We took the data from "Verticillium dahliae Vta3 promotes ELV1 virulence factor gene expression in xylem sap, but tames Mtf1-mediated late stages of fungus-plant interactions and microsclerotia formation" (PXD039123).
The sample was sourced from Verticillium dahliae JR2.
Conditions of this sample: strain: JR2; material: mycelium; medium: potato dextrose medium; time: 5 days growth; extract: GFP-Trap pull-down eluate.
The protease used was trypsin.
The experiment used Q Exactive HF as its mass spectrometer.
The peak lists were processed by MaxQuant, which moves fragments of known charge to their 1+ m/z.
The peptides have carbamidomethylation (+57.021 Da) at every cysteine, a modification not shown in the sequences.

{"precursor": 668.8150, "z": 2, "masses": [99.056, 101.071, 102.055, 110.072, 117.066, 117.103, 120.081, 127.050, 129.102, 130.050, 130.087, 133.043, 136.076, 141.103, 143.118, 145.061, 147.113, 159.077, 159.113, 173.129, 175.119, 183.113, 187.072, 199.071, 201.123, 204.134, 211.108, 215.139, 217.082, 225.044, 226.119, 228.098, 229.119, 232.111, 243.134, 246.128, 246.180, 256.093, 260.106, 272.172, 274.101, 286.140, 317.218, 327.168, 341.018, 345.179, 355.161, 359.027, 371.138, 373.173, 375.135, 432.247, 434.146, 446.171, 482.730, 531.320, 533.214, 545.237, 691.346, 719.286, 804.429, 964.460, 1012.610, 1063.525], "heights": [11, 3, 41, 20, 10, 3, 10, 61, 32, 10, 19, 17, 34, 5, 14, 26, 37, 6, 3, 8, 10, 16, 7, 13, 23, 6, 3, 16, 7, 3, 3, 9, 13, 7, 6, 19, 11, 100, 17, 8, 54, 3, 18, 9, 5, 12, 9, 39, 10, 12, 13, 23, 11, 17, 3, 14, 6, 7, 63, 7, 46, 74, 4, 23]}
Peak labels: 147.113 -> y1 +K; 246.180 -> y2 +V; 317.218 -> y3 +A; 432.247 -> y4 +D; 531.320 -> y5 +V; 691.346 -> y6 +C; 804.429 -> y7 +I; 964.460 -> y8 +C; 482.730 -> y8 2+; 1063.525 -> y9 +V; 145.061 -> b2 +GS; 274.101 -> b3 +E; 373.173 -> b4 +V; 129.102 -> y1-H2O; 130.087 -> y1-NH3; 127.050 -> b2-H2O; 256.093 -> b3-H2O; 355.161 -> b4-H2O; 117.066 -> a2; 345.179 -> a4; 159.077 -> internal DA-CO; 187.072 -> internal DA; 199.071 -> internal SE-H2O; 201.123 -> internal EV-CO; 211.108 -> internal EV-H2O; 217.082 -> internal SE; 229.119 -> internal EV; 232.111 -> internal VC-CO; 260.106 -> internal VC; 286.140 -> internal VDA; 375.135 -> internal CVD; 446.171 -> internal CVDA; 102.055 -> immonium E; 133.043 -> immonium C(cam)
Proposed sequence: GSEVCICVDAVK
Confidence: secure
Calculated mass: 1335.6163 Da | Error: -0.6 ppm | Backbone bonds with an ion: 10 of 11 | Organism: Verticillium dahliae | Order not fixed by the main ion series: G1-S2